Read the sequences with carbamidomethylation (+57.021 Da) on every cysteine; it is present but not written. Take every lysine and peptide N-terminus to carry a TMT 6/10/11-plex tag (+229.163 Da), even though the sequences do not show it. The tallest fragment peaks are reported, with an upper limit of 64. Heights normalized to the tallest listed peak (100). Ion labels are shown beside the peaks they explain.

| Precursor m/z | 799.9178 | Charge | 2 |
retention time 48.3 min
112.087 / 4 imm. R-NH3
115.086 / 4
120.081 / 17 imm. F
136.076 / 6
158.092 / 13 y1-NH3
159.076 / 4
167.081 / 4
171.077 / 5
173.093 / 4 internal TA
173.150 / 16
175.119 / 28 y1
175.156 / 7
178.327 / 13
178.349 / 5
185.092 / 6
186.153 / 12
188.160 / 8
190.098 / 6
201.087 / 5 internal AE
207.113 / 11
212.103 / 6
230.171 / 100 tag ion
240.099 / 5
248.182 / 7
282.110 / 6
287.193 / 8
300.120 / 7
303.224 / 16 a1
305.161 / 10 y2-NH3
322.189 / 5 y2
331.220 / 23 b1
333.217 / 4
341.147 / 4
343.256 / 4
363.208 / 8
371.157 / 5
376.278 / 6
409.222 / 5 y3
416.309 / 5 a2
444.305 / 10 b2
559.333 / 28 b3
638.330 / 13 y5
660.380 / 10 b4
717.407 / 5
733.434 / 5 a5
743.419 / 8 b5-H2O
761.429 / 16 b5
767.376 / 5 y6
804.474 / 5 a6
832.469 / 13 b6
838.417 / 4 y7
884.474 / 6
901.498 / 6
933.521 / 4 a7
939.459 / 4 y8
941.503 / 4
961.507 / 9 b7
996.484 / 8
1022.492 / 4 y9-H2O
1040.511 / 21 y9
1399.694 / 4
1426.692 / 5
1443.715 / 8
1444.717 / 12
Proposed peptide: TIDTTAEQTSFR
Conf.: 0.99
Mods: only the fixed ones
Elemental formula: C65[13C]4H112N17[15N]O25
Calculated monoisotopic mass: 1597.8151 Da
Precursor mass error: +3.7 ppm
Explained intensity: 63%
Backbone bonds with an ion: 10 of 11
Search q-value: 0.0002
Source protein: Titin (TTN, Q8WZ42)
Order not fixed by the main ion series: Q8-T9

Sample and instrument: Taxonomy: Homo sapiens. Recorded for this sample: material: lower extremity artery. Digestion: trypsin. Instrument and fragmentation method: TripleTOF 5600, HCD.